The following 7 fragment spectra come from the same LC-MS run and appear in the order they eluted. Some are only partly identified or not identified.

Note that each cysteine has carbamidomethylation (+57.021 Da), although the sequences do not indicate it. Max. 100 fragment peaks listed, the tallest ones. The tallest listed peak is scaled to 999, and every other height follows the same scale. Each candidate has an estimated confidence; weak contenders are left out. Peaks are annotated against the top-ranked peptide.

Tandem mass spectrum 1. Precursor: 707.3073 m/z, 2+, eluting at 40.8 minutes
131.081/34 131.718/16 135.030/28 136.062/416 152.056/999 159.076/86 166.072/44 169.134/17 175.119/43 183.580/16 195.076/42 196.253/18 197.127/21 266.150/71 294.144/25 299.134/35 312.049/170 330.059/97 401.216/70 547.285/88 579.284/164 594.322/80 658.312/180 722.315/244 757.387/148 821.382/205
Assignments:
* 175.119 = y1 +R
* 401.216 = y3 +PE
* 722.315 = y6 +SSM[Oxidation]
* 821.382 = y7 +V
* 159.076 = b2 +SA
* 658.312 = y6-CH4SO
* 757.387 = y7-CH4SO
* 579.284 = y11-H3PO4++
* 299.134 = b4-H3PO4
* 594.322 = b7-H3PO4
* 131.081 = a2
Candidate: SAAS[Phospho]PVVSSM[Oxidation]PER (0.99)
Modifications: phosphorylation on S4 and oxidation on M10 | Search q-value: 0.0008 | From protein: Protein SON (SON, P18583) | Protein's organism: Homo sapiens | Neutral mass: 1412.600 Da

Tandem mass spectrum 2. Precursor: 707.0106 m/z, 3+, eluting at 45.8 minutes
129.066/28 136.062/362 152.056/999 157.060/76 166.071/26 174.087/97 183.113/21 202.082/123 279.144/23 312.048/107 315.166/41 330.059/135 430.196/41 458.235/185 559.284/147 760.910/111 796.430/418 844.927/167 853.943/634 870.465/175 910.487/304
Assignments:
* 458.235 = y4
* 559.284 = y5 +T
* 870.465 = y8 +PTL
* 202.082 = b2 +NS
* 315.166 = b3 +L
* 430.196 = b4 +D
* 760.910 = y15-H3PO4++
* 796.430 = y16-H3PO4++
* 853.943 = y17-H3PO4++
* 910.487 = y18-H3PO4++
* 174.087 = a2
* 129.066 = internal AG
Candidate: NSLDASRPAGLS[Phospho]PTLTPGER (0.70); NSLDAS[Phospho]RPAGLSPTLTPGER (0.20)
Same sequence; the site is what is uncertain.
From protein: Transcription cofactor vestigial-like protein 4 (VGLL4, Q14135) | Protein's organism: Homo sapiens | Neutral mass: 2118.010 Da

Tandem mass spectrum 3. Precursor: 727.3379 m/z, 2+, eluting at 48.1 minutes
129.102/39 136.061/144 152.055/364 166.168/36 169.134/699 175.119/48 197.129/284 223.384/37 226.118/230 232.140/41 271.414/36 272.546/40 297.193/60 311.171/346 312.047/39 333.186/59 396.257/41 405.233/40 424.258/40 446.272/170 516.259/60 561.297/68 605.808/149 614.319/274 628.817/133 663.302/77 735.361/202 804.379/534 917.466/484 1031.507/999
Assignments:
* 175.119 = y1 +R
* 232.140 = y2 +G
* 333.186 = y3 +T
* 446.272 = y4 +L
* 561.297 = y5 +D
* 735.361 = y7 +SS
* 663.302 = y12++
* 226.118 = b3 +GAP
* 804.379 = y8-H3PO4
* 917.466 = y9-H3PO4
* 1031.507 = y10-H3PO4
* 516.259 = y10-H3PO4++
* 614.319 = y12-H3PO4++
* 169.134 = internal PV-CO
* 197.129 = internal PV
* 311.171 = internal PVN
* 424.258 = internal PVNI
Candidate: GAPVNIS[Phospho]SSDLTGR (0.98)
Modifications: phosphorylation on S7 | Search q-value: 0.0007 | From protein: Casein kinase I isoform delta (CSNK1D, P48730) | Protein's organism: Homo sapiens | Neutral mass: 1452.661 Da

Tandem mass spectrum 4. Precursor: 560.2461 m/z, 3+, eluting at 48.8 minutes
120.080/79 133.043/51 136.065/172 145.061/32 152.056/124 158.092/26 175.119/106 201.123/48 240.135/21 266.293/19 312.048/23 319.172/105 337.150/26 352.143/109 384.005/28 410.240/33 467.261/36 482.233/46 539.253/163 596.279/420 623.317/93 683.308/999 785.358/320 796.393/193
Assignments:
* 175.119 = y1 +R
* 319.172 = y3 +GS
* 482.233 = y4 +Y
* 539.253 = y5 +G
* 596.279 = y6 +G
* 683.308 = y7 +S
* 796.393 = y8 +I
* 201.123 = b2 +IS
* 158.092 = y1-NH3
* 410.240 = b5-H2O
* 467.261 = b6-H2O
* 785.358 = b9-H3PO4
* 145.061 = internal SG
* 133.043 = imm. C(cam)
Candidate: ISIGGGS[Phospho]CAISGGYGSR (0.75); IS[Phospho]IGGGSCAISGGYGSR (0.20)
Same sequence; the site is what is uncertain.
Neutral mass: 1677.716 Da

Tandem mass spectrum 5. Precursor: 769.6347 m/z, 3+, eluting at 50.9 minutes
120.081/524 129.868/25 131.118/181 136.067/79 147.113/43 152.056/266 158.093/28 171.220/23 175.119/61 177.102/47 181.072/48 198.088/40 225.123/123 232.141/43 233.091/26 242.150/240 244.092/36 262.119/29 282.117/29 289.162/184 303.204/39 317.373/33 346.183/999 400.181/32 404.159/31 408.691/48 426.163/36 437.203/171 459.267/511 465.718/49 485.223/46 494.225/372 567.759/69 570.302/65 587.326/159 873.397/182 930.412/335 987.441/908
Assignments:
* 175.119 = y1 +R
* 232.141 = y2 +G
* 289.162 = y3 +G
* 346.183 = y4 +G
* 459.267 = y5 +L
* 587.326 = y6 +Q
* 242.150 = b2 +LQ
* 158.093 = y1-NH3
* 570.302 = y6-NH3
* 408.691 = y8-H3PO4++
* 873.397 = y9-H3PO4
* 437.203 = y9-H3PO4++
* 930.412 = y10-H3PO4
* 465.718 = y10-H3PO4++
* 987.441 = y11-H3PO4
* 494.225 = y11-H3PO4++
* 567.759 = y12-H3PO4++
* 225.123 = b2-NH3
* 262.119 = internal GGF
* 120.081 = imm. F
Candidate: LQS[Phospho]SSASYGGGFGGGS[Phospho]CQLGGGR (0.30); LQSS[Phospho]SASYGGGFGGGS[Phospho]CQLGGGR (0.20); LQSSS[Phospho]ASYGGGFGGGS[Phospho]CQLGGGR (0.20); LQSSSAS[Phospho]YGGGFGGGS[Phospho]CQLGGGR (0.20)
Same sequence; the site is what is uncertain.
From protein: Keratin, type I cytoskeletal 13 (KRT13, P13646) | Protein's organism: Homo sapiens | Neutral mass: 2305.882 Da

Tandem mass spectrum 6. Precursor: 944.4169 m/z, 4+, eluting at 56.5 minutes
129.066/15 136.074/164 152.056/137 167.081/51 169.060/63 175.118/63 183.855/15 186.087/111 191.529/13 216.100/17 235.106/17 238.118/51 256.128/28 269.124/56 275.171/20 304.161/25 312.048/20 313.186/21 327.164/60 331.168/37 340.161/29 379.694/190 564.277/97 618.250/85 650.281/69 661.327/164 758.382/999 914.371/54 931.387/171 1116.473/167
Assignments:
* 175.118 = y1 +R
* 304.161 = y2 +E
* 564.277 = y4 +PY
* 661.327 = y5 +P
* 331.168 = y5++
* 758.382 = y6 +P
* 379.694 = y6++
* 186.087 = b2 +GQ
* 340.161 = b4 +PG
* 931.387 = b10
* 1116.473 = b12 +GQ
* 169.060 = b2-NH3
* 129.066 = internal GA
* 235.106 = internal AY
* 238.118 = internal PSA-H2O
* 256.128 = internal PSA
* 269.124 = internal PGN
* 327.164 = internal PSAA
* 618.250 = internal PGNAYD
* 136.074 = imm. Y
Candidate: GQPGNAYDGAGQPSAAYLSMSQGAVANANST[Phospho]PPPYER (0.25); GQPGNAYDGAGQPSAAYLSMSQGAVANANS[Phospho]TPPPYER (0.20); GQPGNAYDGAGQPSAAYLS[Phospho]MSQGAVANANSTPPPYER (0.10); GQPGNAYDGAGQPSAAYLSMS[Phospho]QGAVANANSTPPPYER (0.10); other (0.35)
Same sequence; the site is what is uncertain.
Neutral mass: 3773.638 Da

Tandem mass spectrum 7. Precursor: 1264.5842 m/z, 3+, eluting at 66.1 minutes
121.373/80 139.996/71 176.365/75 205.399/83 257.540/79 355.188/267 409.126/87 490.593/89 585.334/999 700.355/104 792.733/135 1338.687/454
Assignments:
* 585.334 = y5
* 700.355 = y6 +D
* 1338.687 = y12
Candidate: AEPMPSASSAPPASSLYSS[Phospho]PVNSSAPLAEDIDPELAR (0.15); AEPMPSASSAPPASSLY[Phospho]SSPVNSSAPLAEDIDPELAR (0.10); other (0.75)
Same sequence; the site is what is uncertain.
Neutral mass: 3790.731 Da

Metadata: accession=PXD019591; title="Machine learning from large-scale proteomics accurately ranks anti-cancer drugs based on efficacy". The sample was taken from Homo sapiens. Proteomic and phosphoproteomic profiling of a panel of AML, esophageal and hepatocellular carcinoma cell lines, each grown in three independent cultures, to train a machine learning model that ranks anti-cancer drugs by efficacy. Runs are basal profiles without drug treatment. Urea lysis, trypsin digestion, Oasis HLB desalting, TiO2 phosphopeptide enrichment; LC-MS/MS on Dionex UltiMate 3000 with Q Exactive Plus, 60 min gradient, data-dependent HCD acquisition. Sample details: material: cancer cell line. The digestion used trypsin. Run on Q Exactive Plus.